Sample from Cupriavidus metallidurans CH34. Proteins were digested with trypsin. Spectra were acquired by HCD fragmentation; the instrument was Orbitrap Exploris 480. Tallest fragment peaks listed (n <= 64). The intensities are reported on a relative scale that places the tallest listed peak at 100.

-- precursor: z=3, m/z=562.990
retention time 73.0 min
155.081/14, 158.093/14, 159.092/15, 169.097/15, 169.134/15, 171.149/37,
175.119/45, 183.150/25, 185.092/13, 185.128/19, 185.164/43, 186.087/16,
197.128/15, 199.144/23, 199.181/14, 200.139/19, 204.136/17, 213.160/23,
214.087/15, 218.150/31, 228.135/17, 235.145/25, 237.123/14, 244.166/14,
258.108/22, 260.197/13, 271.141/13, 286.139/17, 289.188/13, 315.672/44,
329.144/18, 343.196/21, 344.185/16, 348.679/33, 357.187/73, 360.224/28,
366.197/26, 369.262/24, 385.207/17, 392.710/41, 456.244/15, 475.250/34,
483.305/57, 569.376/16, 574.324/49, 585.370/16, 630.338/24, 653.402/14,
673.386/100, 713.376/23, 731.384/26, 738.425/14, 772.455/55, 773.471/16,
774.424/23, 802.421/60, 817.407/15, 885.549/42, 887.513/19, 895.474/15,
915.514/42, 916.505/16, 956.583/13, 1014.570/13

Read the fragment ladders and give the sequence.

The precursor at m/z 562.990, charge 3+, has a neutral mass of 1685.948 Da.

y series | from C-terminus | start H2O + H+ (19.018):
y2 218.150: +199.132 = perhaps A + K (order unknown)
y3 289.188: +71.038 = A
y4 360.224: +71.036 = A
y5 475.250: +115.026 = D
y6 574.324: +99.074 = V
y7 673.386: +99.062 = V
y8 772.455: +99.069 = V
y9 885.549: +113.094 = L/I
y10 956.583: +71.034 = A
From the last y ion up to MH+: 730.37 = an unresolved gap

From a start of one proton (1.007), the b ions read from the N-terminal end:
b 369.262: +368.255 = an unresolved gap
b 483.305: +114.043 = N
b 630.338: +147.033 = M(+15.99)
b 731.384: +101.046 = T
b 802.421: +71.037 = A
b 915.514: +113.093 = L/I
b 1014.570: +99.056 = V

Result: [368.255]NM(ox)TALVVVDAA[199.132], incomplete where a mass is shown. Leu and Ile weigh the same, so both are written L.

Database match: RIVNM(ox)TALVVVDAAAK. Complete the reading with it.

RIV weighs 368.254, for the gap of 368.255.
AK weighs 199.132, for the gap of 199.132.
The peptide's calculated mass is 1685.950 Da.

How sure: secure, 99%
Interpreted peaks:
y2	218.150
y3	289.188
y4	360.224
y5	475.250
y6	574.324
y7	673.386
y8	772.455
y9	885.549
y10	956.583
b3	369.262
b4	483.305
b5	630.338
b5²⁺	315.672
b6	731.384
b6²⁺	366.197
b7	802.421
b8	915.514
b9	1014.570
y2-H2O	200.139
y4-NH3	343.196
b6-H2O	713.376
b6-H2O²⁺	357.187
b7-CH4SO	738.425
b7-H2O²⁺	392.710
a7	774.424
a8	887.513
int VV-CO	171.149
int AL	185.128
int IV-CO	185.164
int VV	199.144
int IV	213.160
int DAA	258.108
int VDA	286.139
int DAAA	329.144
int VVDA	385.207